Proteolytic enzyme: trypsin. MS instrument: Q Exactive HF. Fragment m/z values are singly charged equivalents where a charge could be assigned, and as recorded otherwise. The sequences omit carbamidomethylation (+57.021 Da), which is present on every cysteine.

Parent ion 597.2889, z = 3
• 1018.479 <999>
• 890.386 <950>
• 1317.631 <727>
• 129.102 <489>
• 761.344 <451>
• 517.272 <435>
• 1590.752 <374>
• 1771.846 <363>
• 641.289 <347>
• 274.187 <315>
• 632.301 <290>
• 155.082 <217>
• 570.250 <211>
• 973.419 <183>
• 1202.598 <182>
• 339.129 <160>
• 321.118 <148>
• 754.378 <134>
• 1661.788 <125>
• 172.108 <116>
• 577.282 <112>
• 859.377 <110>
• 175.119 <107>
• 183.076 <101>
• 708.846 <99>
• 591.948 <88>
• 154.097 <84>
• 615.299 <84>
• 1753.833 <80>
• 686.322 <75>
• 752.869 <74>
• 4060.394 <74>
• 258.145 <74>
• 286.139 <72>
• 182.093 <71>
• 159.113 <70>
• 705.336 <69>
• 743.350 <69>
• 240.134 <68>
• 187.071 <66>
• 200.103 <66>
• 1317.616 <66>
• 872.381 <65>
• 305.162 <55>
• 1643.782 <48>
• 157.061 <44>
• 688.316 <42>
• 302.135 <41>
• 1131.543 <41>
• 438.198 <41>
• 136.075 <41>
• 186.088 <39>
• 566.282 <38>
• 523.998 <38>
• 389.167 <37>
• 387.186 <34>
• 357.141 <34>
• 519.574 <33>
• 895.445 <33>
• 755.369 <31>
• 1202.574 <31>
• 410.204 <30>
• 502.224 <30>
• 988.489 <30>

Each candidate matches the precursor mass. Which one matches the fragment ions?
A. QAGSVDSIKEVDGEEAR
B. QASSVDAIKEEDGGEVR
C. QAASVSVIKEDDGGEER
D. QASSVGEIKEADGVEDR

It is B, QASSVDAIKEEDGGEVR. Ion matches (b and y): 5 for A, 15 for B, 4 for C and 11 for D.

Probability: 99%
Ion assignments: 175.119 [y1] | 274.187 [y2] | 517.272 [y5] | 632.301 [y6] | 761.344 [y7] | 890.386 [y8] | 1018.479 [y9] | 1131.543 [y10] | 566.282 [y10^2] | 1202.598 [y11] | 1317.631 [y12] | 708.846 [y13^2] | 1590.752 [y15] | 1661.788 [y16] | 200.103 [b2] | 872.381 [y8-18] | 743.350 [y14-18^2] | 1643.782 [y16-18] | 182.093 [b2-18] | 183.076 [b2-17] | 357.141 [b4-17] | 570.250 [b6-18] | 641.289 [b7-18] | 754.378 [b8-18] | 755.369 [b8-17] | 172.108 [a2] | 187.071 [internal DA] | 240.134 [internal KE-18] | 258.145 [internal KE] | 286.139 [internal VDA] | 302.135 [internal SVD] | 387.186 [internal KEE] | 389.167 [internal SSVD]